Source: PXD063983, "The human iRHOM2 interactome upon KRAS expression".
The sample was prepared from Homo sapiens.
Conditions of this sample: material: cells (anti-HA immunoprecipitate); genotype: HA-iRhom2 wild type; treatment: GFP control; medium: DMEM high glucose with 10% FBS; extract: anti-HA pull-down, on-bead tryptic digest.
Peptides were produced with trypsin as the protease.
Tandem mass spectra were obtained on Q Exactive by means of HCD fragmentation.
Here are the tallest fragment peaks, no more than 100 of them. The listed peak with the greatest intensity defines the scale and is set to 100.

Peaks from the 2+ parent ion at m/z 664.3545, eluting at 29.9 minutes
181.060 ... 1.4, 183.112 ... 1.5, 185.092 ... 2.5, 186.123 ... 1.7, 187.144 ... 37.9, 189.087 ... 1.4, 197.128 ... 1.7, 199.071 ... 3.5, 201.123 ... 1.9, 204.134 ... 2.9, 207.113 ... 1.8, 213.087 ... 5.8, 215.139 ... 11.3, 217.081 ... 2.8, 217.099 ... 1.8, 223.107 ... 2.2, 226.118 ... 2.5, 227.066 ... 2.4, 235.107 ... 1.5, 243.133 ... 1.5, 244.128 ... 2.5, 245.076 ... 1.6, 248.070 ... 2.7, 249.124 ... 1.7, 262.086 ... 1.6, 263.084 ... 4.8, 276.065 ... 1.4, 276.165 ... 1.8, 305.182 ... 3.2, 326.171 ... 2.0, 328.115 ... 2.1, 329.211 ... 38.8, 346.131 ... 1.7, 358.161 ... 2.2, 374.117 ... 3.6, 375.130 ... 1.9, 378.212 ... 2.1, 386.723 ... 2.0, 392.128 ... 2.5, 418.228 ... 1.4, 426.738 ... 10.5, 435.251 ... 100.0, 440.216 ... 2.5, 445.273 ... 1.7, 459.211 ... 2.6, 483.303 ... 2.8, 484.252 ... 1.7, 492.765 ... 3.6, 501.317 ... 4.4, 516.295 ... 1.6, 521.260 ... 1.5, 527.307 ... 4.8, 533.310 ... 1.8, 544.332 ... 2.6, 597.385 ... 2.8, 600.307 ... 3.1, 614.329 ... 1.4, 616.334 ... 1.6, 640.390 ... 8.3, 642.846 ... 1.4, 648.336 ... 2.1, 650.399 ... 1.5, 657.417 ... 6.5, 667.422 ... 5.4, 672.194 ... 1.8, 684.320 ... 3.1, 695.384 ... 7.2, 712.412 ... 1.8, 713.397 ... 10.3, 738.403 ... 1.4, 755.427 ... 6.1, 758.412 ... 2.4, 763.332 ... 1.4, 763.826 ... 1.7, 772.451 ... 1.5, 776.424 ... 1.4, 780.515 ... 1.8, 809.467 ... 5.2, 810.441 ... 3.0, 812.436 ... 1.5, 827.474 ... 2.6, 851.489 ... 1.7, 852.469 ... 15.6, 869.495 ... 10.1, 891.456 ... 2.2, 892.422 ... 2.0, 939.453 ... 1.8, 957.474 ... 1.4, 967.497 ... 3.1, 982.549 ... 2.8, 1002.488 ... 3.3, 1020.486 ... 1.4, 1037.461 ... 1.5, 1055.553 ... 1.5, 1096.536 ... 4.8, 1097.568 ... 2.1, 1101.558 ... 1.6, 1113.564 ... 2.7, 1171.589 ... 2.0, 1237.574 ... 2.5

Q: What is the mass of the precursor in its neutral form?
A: The neutral mass is 1326.694 Da, from (m/z − 1.00728) × 2.

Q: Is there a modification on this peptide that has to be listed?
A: No, nothing to report.

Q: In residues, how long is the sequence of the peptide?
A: 11 residues long.

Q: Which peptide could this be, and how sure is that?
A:
#1 TLEDPDLNVRR	high

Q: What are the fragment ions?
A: y4 = 544.332 | y5 = 657.417 | y5++ = 329.211 | y6++ = 386.723 | y7 = 869.495 | y7++ = 435.251 | y8++ = 492.765 | y9 = 1113.564 | b2 = 215.139 | b4 = 459.211 | y4-NH3 = 527.307 | y5-NH3 = 640.390 | y6-NH3++ = 378.212 | y7-H2O = 851.489 | y7-NH3 = 852.469 | y7-NH3++ = 426.738 | y8-NH3 = 967.497 | y8-NH3++ = 484.252 | y9-NH3 = 1096.536 | b2-H2O = 197.128 | b3-H2O = 326.171 | a2 = 187.144 | DP-CO internal = 185.092 | DP internal = 213.087 | ED-CO internal = 217.081 | ED-H2O internal = 227.066 | LE internal = 243.133 | ED internal = 245.076 | DPD internal = 328.115 | LED internal = 358.161 | PDLN internal = 440.216 | LNVR internal = 483.303 | PDLNVR internal = 695.384
Probable co-eluting peptide: SC[+57.0215]SGVEFSTSGHAYTDTGK, 3+, precursor 664.29. Ions: y2 = 204.134 | b2 = 248.070 | y3 = 305.182 | y5 = 521.260 | y6 = 684.320 | y8 = 892.422